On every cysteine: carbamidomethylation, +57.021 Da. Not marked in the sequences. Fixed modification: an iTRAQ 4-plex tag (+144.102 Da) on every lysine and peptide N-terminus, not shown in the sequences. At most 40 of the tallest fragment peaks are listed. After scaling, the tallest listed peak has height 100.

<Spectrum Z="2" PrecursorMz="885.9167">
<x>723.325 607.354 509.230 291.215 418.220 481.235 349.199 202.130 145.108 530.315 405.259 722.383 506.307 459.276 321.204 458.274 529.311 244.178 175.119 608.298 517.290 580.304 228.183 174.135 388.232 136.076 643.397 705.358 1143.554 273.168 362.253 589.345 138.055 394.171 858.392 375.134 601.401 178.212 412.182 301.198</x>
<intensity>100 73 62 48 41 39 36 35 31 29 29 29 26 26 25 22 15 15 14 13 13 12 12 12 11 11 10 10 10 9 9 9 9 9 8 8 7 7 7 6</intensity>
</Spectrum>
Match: GFCVDYYN(+0.98)TTNK - 99%
Calculated mass: 1769.8174 Da
Error: +0.8 ppm
Explained intensity: 69%
Backbone bonds with an ion: 10 of 11
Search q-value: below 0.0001
Source protein: A-kinase anchor protein 3 (Akap3, O88987)
Residues: 81-92
Taxon: Mus musculus
Residues the ladder does not order: none
Peaks accounted for:
723.325	b5
607.354	y4
509.230	b3
291.215	y1
481.235	a3
349.199	b2
202.130	b1
145.108	intact tag
405.259	y2
722.383	y5
506.307	y3
321.204	a2
608.298	b4
580.304	a4
174.135	a1
388.232	y2-NH3
136.076	immonium Y
705.358	y5-NH3
589.345	y4-H2O
375.134	internal CVD

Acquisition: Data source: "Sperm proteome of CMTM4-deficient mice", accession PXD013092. The origin of the sample is Mus musculus. Sample details: material: sperm; itraq mix: Cmtm4 knockout and wild type. Cleavage enzyme: trypsin. Note that the instrument was Q Exactive.